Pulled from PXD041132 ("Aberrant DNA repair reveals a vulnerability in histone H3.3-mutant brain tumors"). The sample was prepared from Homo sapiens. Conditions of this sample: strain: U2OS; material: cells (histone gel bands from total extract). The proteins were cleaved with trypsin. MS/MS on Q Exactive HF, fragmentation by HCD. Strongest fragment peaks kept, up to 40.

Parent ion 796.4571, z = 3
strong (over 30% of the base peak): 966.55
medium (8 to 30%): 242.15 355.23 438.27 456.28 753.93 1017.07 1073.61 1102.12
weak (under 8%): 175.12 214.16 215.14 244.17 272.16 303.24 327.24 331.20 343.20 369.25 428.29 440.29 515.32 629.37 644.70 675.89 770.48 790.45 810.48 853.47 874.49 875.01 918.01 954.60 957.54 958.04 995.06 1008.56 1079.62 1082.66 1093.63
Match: K(+56.03)GLTPSQIGVILRDSHGVAQVR - 90%
Modifications: propionylation on K1 | Molecular formula: C104H179N33O31 | Calculated monoisotopic mass: 2386.3445 Da | Precursor mass error: +2.1 ppm | Protein: Small ribosomal subunit protein uS15 (RPS13, P62277) | Protein's organism: Homo sapiens | Measured neutral mass: 2386.349 Da | Order not fixed by the main ion series: G9-V10, I11-D14, S15-H16, G17-V18, A19-V21
Marked peaks:
175.12: y1 +R
629.37: y6
853.47: y8 +SH
675.89: y12++
753.93: y14++ +GV
810.48: y15++ +I
874.49: y16++ +Q
918.01: y17++ +S
966.55: y18++ +P
1017.07: y19++ +T
1073.61: y20++ +L
1102.12: y21++ +G
242.15: b2 +K(+56.03)G
355.23: b3 +L
456.28: b4 +T
958.04: b18++
957.54: y18-H2O++
1008.56: y19-NH3++
438.27: b4-H2O
214.16: a2
327.24: a3
428.29: a4
790.45: precursor-H2O+++
215.14: int. LT
272.16: int. GLT